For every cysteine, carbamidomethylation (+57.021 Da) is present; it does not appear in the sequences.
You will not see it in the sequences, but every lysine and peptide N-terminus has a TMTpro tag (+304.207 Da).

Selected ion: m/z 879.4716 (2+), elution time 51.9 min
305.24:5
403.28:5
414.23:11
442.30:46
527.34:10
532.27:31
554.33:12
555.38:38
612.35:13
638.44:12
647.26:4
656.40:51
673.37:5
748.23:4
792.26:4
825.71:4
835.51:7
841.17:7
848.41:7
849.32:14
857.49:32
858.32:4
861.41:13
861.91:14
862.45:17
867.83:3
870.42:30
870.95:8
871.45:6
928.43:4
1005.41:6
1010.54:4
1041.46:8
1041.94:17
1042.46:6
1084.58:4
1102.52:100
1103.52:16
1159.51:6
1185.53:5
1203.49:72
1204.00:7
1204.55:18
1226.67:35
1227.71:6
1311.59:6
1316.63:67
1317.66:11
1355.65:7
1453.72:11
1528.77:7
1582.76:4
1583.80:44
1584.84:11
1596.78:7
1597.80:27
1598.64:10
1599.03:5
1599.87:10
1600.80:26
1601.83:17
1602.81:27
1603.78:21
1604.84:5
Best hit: HITPGVTTDELDR
Est. probability: 0.99
Modifications: only the fixed ones; Chemical formula: C69[13C]7H125N19[15N]2O26; Precursor mass error: +0.4 ppm; Intensity explained: 61%; Backbone bonds with an ion: 10 of 12; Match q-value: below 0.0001; Measured neutral mass: 1756.929 Da
Ions assigned: y3 at 403.28, a1 at 414.23, b1 at 442.30, a2 at 527.34, y4 at 532.27, b2 at 555.38, b3-18 at 638.44, y5 at 647.26, b3 at 656.40, y6 at 748.23, y7 at 849.32, precursor-18(2+) at 870.42, y9 at 1005.41, b7 at 1010.54, y10-18 at 1084.58, y10 at 1102.52, y10 iso1 at 1103.52, y11-18 at 1185.53, y11 at 1203.49, b9 at 1226.67, b9 iso1 at 1227.71, y12 at 1316.63, y12 iso1 at 1317.66, b10 at 1355.65, b12 at 1583.80, b12 iso1 at 1584.84

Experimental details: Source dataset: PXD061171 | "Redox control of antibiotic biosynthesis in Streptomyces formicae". Sample organism: Streptomyces formicae. Experimental condition: material: whole-cell biomass; medium: SFM agar; time: 5 days growth. Proteins were digested with trypsin. MS instrument: Orbitrap Eclipse | fragmentation: CID. MS2 resolution: low (0.5 m/z tolerance).